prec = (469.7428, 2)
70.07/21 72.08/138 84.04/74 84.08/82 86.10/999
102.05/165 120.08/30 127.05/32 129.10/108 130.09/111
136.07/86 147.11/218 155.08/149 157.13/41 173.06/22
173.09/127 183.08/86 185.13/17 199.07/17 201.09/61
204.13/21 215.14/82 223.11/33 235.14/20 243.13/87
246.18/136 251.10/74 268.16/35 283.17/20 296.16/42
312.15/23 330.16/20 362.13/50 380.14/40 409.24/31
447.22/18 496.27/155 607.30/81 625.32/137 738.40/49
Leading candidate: EALESYVK (confident, 99%)
Modifications: none
Chemical formula: C42H67N9O15
Theoretical neutral mass: 937.4757 Da
Precursor mass error: -4.9 ppm
Backbone bonds with an ion: 6 of 7
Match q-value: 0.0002
Protein match: Ribonuclease Y (rny, A0A0K2GHX4)
Protein positions: 449-456
Assigned peaks:
ion	m/z
V immonium	72.08
E-H2O immonium	84.04
K-NH3 immonium	84.08
L/I immonium	86.10
a(1)	102.05
y(1)-H2O	129.10
y(1)-NH3	130.09
Y immonium	136.07
y(1)	147.11
internal-AL-CO	157.13
a(2)	173.09
b(2)-H2O	183.08
internal-AL	185.13
b(2)	201.09
internal-LE-CO	215.14
internal-SY-CO	223.11
internal-LE	243.13
y(2)	246.18
internal-SY	251.10
b(3)-H2O	296.16
internal-LES-H2O	312.15
internal-LES	330.16
internal-ESY-H2O	362.13
internal-ESY	380.14
y(3)	409.24
y(4)	496.27
y(5)-H2O	607.30
y(5)	625.32
y(6)	738.40

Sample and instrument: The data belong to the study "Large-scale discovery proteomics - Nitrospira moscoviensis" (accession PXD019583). Organism: Nitrospira moscoviensis. The sample: run type: fraction series; strain: M-1; genome: NZ_CP011801.1; material: cells; medium: NOB mineral salts medium with nitrite; setting: membrane bioreactor, steady state; extract: soluble protein fraction, high pH reversed-phase fractionated; fraction: high pH fraction 2. Peptides were produced with trypsin as the protease. MS instrument: Q Exactive.